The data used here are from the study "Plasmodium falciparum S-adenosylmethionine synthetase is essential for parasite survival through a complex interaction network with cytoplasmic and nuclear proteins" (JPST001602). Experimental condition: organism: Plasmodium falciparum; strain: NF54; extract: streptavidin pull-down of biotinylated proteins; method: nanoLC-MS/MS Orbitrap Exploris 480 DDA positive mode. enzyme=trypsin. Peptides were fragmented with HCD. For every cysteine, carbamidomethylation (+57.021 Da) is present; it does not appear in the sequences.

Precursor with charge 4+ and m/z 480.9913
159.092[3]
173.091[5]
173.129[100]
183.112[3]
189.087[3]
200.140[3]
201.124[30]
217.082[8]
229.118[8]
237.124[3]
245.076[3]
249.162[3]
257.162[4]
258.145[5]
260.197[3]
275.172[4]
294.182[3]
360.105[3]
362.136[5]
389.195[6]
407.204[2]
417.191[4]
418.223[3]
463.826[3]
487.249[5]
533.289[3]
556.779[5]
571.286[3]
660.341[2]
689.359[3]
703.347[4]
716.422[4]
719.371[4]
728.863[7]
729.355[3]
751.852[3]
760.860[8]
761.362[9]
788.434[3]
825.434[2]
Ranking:
  SISLDTYIEHM[Oxidation]KPDQK, probability 0.90
PTMs: oxidation on M11
Monoisotopic mass: 1919.9299 Da
Error: +3.2 ppm
Share of listed intensity explained: 72%
Backbone bonds with an ion: 6 of 15
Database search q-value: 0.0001
Measured neutral mass: 1919.936 Da
Residues whose order the peaks leave open: S1-I2, S3-L4, T6-Y7, I8-K12, P13-D14, Q15-K16
Peaks accounted for: 173.13 -> a2; 183.11 -> b2-H2O; 189.09 -> int DT-CO; 201.12 -> b2; 217.08 -> int DT; 229.12 -> int LD; 257.16 -> y2-H2O; 258.15 -> y2-NH3; 275.17 -> y2; 487.25 -> y4; 571.29 -> y9^2+; 703.35 -> y11^2+; 728.86 -> y12-CH4SO^2+; 751.85 -> y12-H2O^2+; 760.86 -> y12^2+; 761.36 -> y12^2+ isotope